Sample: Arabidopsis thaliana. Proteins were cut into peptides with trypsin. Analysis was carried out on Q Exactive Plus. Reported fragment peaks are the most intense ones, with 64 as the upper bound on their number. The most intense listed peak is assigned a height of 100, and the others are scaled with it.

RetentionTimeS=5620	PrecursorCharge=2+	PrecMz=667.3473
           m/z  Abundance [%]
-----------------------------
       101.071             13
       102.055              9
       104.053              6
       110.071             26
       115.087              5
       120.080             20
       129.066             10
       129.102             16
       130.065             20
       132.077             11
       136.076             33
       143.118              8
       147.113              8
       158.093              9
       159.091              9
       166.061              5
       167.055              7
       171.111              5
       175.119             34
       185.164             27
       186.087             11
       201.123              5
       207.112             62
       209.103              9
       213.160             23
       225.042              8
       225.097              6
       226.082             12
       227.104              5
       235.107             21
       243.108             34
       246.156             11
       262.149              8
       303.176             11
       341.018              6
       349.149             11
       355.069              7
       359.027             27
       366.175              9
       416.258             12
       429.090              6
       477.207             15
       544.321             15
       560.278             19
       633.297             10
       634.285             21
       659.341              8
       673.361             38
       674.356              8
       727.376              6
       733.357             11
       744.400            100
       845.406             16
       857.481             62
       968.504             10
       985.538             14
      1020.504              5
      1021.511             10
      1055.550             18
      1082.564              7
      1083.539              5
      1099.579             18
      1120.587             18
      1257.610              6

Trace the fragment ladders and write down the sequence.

The 2+ precursor at m/z 667.3473 corresponds to a neutral mass of 1332.680 Da.

y ions read from the C-terminal end; the starting point is water plus a proton (19.018):
y1 175.119: +156.101 = R
y2 303.176: +128.057 = Q
y3 416.258: +113.082 = L/I
y4 544.321: +128.063 = Q
y5 673.361: +129.040 = E
y6 744.400: +71.039 = A
y7 857.481: +113.081 = L/I
y8 985.538: +128.057 = Q
y9 1099.579: +114.041 = N
Remaining mass between the last y ion and MH+: 234.11 = maybe A + Y, or F + S, or H + P; order not shown

Series: b; read from: N-terminus; start: a proton (1.007):
b2 235.107: +234.100 = maybe A + Y, or F + S, or H + P; order not shown
b3 349.149: +114.042 = N
b4 477.207: +128.058 = Q

Combined: <234.100>NQLAEQLQR. These steps give only the mass of each gap. I and L are not distinguished.

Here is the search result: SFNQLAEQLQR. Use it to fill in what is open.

Gap 234.100 -> SF (234.100)
Whole peptide: calculated 1332.679 Da, measured 1332.680.

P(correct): 99%
Peaks accounted for:
- 101.071: imm(Q)
- 102.055: imm(E)
- 120.080: imm(F)
- 158.093: y1-17
- 175.119: y1
- 207.112: a2
- 235.107: b2
- 243.108: internal-NQ
- 303.176: y2
- 349.149: b3
- 416.258: y3
- 477.207: b4
- 544.321: y4
- 673.361: y5
- 727.376: y6-17
- 744.400: y6
- 857.481: y7
- 968.504: y8-17
- 985.538: y8
- 1082.564: y9-17
- 1099.579: y9